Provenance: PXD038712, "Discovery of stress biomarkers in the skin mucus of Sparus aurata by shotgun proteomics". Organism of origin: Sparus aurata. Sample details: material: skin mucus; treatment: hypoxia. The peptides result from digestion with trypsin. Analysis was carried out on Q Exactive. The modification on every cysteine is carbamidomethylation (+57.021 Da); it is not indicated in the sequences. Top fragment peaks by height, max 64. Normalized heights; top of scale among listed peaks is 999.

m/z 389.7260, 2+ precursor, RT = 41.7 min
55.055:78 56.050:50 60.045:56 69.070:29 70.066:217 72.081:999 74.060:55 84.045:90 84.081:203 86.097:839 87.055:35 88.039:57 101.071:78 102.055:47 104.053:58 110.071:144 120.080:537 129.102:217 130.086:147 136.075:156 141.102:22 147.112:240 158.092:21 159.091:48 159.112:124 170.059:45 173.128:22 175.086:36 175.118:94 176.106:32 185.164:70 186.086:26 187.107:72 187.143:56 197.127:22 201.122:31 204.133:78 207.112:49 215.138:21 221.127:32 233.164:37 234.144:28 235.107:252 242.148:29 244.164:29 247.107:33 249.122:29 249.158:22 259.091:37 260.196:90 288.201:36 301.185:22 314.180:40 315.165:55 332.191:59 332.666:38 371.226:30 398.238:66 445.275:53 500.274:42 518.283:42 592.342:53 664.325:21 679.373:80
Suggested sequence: VSFLQGK
Probability: 0.99
Could also be: none close
Chemical formula: C36H59N9O10 | Calculated monoisotopic mass: 777.4385 Da | Mass error: -1.3 ppm | From protein: Clustered mitochondria protein homolog (si:ch211-166a6.5, A0A671VX12) | Taxon: Sparus aurata | Stretches of unproven order: none
Ions assigned:
60.05 → imm. S
72.08 → imm. V
84.05 → imm. Q-NH3
84.08 → imm. K-NH3
86.10 → imm. L/I
101.07 → imm. Q
120.08 → imm. F
129.10 → y1-H2O+
130.09 → y1-NH3+
147.11 → y1+
158.09 → int QG-CO
159.11 → a2+
186.09 → int QG
187.11 → b2+
204.13 → y2+
207.11 → int SF-CO
235.11 → int SF
242.15 → int LQ
314.18 → y3-H2O+
315.17 → y3-NH3+
332.19 → y3+
445.28 → y4+
592.34 → y5+
679.37 → y6+